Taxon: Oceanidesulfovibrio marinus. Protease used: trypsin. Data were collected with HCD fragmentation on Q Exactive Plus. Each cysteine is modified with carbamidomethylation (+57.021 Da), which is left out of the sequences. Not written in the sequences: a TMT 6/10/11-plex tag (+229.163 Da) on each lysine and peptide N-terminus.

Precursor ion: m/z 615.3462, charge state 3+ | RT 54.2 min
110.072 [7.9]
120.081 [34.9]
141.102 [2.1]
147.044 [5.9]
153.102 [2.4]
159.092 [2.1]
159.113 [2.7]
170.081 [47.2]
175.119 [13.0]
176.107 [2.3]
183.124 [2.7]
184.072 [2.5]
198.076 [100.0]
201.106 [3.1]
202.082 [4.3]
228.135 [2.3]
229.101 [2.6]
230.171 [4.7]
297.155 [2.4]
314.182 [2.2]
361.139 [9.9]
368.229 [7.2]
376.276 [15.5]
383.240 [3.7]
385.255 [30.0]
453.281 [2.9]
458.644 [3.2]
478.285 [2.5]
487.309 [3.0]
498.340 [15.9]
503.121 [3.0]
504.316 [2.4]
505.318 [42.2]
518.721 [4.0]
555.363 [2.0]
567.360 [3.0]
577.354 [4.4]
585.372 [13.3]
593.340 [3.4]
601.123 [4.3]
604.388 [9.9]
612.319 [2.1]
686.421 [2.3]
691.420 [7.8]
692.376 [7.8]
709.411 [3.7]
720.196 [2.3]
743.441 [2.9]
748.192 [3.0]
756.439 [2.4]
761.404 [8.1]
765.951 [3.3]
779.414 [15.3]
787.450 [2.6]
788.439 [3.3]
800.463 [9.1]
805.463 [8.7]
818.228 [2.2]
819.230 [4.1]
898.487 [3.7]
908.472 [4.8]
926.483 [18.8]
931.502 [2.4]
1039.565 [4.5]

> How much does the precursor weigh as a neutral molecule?
Evaluating 3 × (m/z − 1.00728) gives 1843.017 Da.

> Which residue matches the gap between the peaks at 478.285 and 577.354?
A difference of 99.069 is observed; it matches valine (V), residue mass 99.068.

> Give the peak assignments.
376.276 [y(1)] | 505.318 [y(2)] | 604.388 [y(3)] | 691.420 [y(4)] | 805.463 [y(5)] | 478.285 [b(2)] | 577.354 [b(3)] | 692.376 [b(4)] | 779.414 [b(5)] | 926.483 [b(6)] | 1039.565 [b(7)] | 487.309 [y(2)-H2O] | 787.450 [y(5)-H2O] | 788.439 [y(5)-NH3] | 761.404 [b(5)-H2O] | 908.472 [b(6)-H2O] | 898.487 [a(6)] | 120.081 [imm(F)] | 230.171 [cleaved tag]

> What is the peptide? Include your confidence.
TFVDSFLNSVEK, 99%

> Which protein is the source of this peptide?
Heterodisulfide reductase subunit C (DQK91_21710, A0A6P1ZB23), residues 113 to 124; it is shared, with other genes numbering 3.

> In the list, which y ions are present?
y1, y2, y3, y4 and y5.

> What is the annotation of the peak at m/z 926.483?
Assignment for m/z 926.483: b(6), i.e. the first 6 residues (TFVDSF), charge 1+.